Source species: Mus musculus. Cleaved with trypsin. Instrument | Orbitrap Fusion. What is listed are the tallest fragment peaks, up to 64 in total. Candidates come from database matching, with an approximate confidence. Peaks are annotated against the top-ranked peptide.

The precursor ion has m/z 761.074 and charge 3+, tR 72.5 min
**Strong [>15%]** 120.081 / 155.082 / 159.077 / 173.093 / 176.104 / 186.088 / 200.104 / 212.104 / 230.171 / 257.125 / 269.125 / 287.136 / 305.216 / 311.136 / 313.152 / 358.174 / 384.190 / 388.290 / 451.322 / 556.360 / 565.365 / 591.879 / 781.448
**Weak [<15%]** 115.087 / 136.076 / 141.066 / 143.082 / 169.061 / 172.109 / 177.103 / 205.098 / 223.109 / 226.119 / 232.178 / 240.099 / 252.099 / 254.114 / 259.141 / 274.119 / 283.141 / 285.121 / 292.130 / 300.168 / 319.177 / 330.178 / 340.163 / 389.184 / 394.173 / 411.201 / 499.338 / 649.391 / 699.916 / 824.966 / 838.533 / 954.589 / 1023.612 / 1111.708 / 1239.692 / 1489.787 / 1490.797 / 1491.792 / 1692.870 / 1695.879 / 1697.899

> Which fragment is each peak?
451.32 → y1 +K[TMTpro]
565.37 → y2 +N
499.34 → y3++ +K[TMTpro]
1111.71 → y4 +N
556.36 → y4++
591.88 → y5++ +A
649.39 → y6++ +D
699.92 → y7++ +T
781.45 → y8++ +Y
824.97 → y9++ +S
159.08 → b2 +TG
287.14 → b3 +Q
358.17 → b4 +A
141.07 → b2-H2O
269.13 → b3-H2O
340.16 → b4-H2O
411.20 → b5-H2O
259.14 → a3
330.18 → a4
115.09 → int. AA-CO
143.08 → int. AA
172.11 → int. QA-CO
177.10 → int. GF-CO
186.09 → int. GQ
200.10 → int. QA
205.10 → int. GF
257.13 → int. GQA
274.12 → int. GFS-H2O
292.13 → int. GFS
120.08 → Imm-F
136.08 → Imm-Y
305.22 → whole tag

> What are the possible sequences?
1) TGQAAGFSYTDANK[TMTpro]NK[TMTpro]: confident